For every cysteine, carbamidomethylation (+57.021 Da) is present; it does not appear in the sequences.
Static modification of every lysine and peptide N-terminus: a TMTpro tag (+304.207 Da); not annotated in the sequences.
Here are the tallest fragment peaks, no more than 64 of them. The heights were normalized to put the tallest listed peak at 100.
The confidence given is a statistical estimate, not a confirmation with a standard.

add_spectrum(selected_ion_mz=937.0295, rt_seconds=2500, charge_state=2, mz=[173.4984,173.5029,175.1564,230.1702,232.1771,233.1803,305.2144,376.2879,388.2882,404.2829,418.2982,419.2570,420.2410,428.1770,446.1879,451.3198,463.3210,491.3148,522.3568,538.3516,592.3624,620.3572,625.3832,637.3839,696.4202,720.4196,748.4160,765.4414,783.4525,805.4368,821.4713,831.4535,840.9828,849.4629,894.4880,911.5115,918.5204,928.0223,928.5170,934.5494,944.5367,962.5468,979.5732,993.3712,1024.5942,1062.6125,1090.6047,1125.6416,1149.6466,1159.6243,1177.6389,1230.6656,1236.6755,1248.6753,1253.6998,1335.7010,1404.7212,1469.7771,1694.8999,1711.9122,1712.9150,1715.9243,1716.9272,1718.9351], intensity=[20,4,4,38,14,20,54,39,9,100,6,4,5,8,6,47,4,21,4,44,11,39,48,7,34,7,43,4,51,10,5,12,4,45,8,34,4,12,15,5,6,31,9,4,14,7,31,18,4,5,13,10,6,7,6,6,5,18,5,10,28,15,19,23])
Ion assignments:
451.3198	y1
538.3516	y2
625.3832	y3
696.4202	y4
783.4525	y5
911.5115	y6
1024.5942	y7
1125.6416	y8
1253.6998	y9
1469.7771	y11
404.2829	b1
491.3148	b2
620.3572	b3
748.4160	b4
849.4629	b5
962.5468	b6
1090.6047	b7
1177.6389	b8
1248.6753	b9
1335.7010	b10
765.4414	y5-H2O
894.4880	y6-NH3
1236.6755	y9-NH3
831.4535	b5-H2O
944.5367	b6-H2O
1159.6243	b8-H2O
1230.6656	b9-H2O
1404.7212	b11-H2O
376.2879	a1
463.3210	a2
592.3624	a3
720.4196	a4
821.4713	a5
934.5494	a6
1062.6125	a7
1149.6466	a8
928.0223	precursor-H2O 2+
928.5170	precursor-NH3 2+
446.1879	SEQT internal
305.2144	tag ion
Ranked matches:
1. VSEQTLQSASSK (99%)
PTMs: only the fixed ones; Formula: C67[13C]14H139N17[15N]4O28; Calculated monoisotopic mass: 1872.0450 Da; Mass error: -0.3 ppm; Share of listed intensity explained: 76%; Cleavages seen: 11 of 11; Source protein: Synaptojanin-1 (Synj1, Q62910); Protein positions: 504-515; Species: Rattus norvegicus

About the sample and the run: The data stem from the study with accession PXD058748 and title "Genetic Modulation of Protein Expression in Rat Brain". The material is from Rattus norvegicus. Sample conditions: material: whole brain. The digest was prepared with trypsin. Instrument = Orbitrap Fusion; fragmentation = HCD.